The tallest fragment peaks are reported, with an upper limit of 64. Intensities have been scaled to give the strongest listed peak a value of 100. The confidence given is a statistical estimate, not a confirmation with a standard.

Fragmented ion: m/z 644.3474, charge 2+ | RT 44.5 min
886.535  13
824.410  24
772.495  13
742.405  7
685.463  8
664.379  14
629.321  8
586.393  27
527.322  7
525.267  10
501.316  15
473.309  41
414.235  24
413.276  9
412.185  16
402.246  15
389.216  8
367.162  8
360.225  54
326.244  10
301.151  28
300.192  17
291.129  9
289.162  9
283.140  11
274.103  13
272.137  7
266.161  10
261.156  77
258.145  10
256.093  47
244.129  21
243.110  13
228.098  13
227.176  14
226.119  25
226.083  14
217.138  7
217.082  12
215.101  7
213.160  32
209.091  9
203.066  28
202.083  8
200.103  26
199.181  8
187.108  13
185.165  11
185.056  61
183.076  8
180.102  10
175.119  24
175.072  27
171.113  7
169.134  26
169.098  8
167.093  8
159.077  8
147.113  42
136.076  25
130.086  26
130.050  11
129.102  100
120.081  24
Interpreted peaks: 147.113 (y1 +K), 261.156 (y2 +N), 360.225 (y3 +V), 473.309 (y4 +I), 586.393 (y5 +I), 685.463 (y6 +V), 772.495 (y7 +S), 886.535 (y8 +N), 203.066 (b2 +DS), 274.103 (b3 +A), 129.102 (y1-H2O), 130.086 (y1-NH3), 244.129 (y2-NH3), 185.056 (b2-H2O), 256.093 (b3-H2O), 175.072 (a2), 283.140 (internal NSV-H2O), 300.192 (internal SVI), 301.151 (internal NSV), 326.244 (internal VII), 413.276 (internal SVII), 414.235 (internal NSVI)
Suggested sequence: DSAQNSVIIVNK 99%
Elemental formula: C54H94N16O20; Calculated mass: 1286.6830 Da; Precursor error: -2.2 ppm; Matched intensity: 56%; Bonds covered: 10 of 11; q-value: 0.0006
Likely co-fragmented peptide: VDTM(+15.99)C(+57.02)YVLNR (2+), giving 175.119 (y1), 215.101 (b2), 289.162 (y2), 402.246 (y3), 501.316 (y4), 664.379 (y5), 824.410 (y6)

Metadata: Enzyme used for proteolysis: trypsin. How were the spectra acquired? On Q Exactive, using HCD.